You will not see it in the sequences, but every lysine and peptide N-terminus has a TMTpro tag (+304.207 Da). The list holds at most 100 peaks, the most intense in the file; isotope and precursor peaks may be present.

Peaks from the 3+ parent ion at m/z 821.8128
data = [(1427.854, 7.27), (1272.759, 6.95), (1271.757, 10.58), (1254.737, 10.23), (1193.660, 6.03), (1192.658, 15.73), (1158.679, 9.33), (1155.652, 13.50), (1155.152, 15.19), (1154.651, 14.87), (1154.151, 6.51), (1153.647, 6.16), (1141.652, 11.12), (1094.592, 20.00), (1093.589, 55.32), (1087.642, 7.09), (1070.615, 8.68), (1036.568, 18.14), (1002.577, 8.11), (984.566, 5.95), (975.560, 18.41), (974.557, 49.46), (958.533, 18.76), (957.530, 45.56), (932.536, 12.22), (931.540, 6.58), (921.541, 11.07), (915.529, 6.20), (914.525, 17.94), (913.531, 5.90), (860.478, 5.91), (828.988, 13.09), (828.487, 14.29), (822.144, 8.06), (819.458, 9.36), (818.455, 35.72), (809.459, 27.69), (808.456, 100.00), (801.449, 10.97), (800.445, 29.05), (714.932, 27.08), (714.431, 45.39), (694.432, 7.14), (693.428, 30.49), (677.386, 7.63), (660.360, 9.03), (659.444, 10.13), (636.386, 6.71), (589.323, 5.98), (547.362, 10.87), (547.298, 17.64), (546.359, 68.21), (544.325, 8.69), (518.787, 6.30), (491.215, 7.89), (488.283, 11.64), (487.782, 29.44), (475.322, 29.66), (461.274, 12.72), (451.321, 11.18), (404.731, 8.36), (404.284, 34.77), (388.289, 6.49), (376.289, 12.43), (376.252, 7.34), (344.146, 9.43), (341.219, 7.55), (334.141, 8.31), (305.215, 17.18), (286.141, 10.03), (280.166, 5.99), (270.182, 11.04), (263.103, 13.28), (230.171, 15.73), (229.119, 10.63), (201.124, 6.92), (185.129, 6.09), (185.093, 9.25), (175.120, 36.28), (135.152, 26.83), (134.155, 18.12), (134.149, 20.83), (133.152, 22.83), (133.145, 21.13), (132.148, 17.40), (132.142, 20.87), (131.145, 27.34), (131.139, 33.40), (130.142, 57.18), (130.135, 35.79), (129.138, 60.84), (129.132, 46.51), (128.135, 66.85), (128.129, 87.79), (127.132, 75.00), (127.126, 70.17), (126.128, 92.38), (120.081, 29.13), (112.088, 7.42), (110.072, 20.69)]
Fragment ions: 175.120 y1, 677.386 y6, 974.557 y9, 487.782 y9 2+, 1087.642 y10, 544.325 y10 2+, 1158.679 y11, 1271.757 y12, 636.386 y12 2+, 1427.854 y14, 714.431 y14 2+, 828.487 y16 2+, 404.284 b1, 475.322 b2, 546.359 b3, 693.428 b4, 808.456 b5, 921.541 b6, 1036.568 b7, 1093.589 b8, 1192.658 b9, 589.323 y5-NH3, 660.360 y6-NH3, 860.478 y8-NH3, 957.530 y9-NH3, 1070.615 y10-NH3, 1141.652 y11-NH3, 1254.737 y12-NH3, 376.289 a1, 185.093 internal-PS, 185.129 internal-LA, 201.124 internal-SI, 229.119 internal-DL, 263.103 internal-FD, 270.182 internal-GVL, 286.141 internal-LDG, 334.141 internal-AFD, 341.219 internal-GVLA, 344.146 internal-DLD, 491.215 internal-FDLD, 112.088 Imm-R-NH3, 120.081 Imm-F, 305.215 cleaved tag, 126.128 reporter, 127.126 reporter, 127.132 reporter, 128.129 reporter, 128.135 reporter, 129.132 reporter, 129.138 reporter, 130.135 reporter, 130.142 reporter, 131.139 reporter, 131.145 reporter, 132.142 reporter, 132.148 reporter, 133.145 reporter, 133.152 reporter, 134.149 reporter, 134.155 reporter, 135.152 reporter, 488.283 y9 2+ 13C, 547.362 b3 13C, 694.432 b4 13C, 714.932 y14 2+ 13C, 809.459 b5 13C, 828.988 y16 2+ 13C, 958.533 y9-NH3 13C, 975.560 y9 13C, 1094.592 b8 13C, 1193.660 b9 13C, 1272.759 y12 13C
First choice: VAAFDLDGVLALPSIAGAFRR, 99%
Chemical formula: C107[13C]7H184N28[15N]2O30 | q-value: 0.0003 | Protein match: Bifunctional epoxide hydrolase 2 (Ephx2, P34914) | Position in protein: 5-25 | Protein's organism: Mus musculus | Measured neutral mass: 2462.417 Da | Stretches of unproven order: P13-I15, A16-R20

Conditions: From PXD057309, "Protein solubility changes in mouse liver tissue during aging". The sample comes from Mus musculus. Recorded for this sample: run type: fraction series; material: liver; fraction: 22. The protease here was trypsin. The fragmentation method was HCD, and the measurements were made on Orbitrap Exploris 480.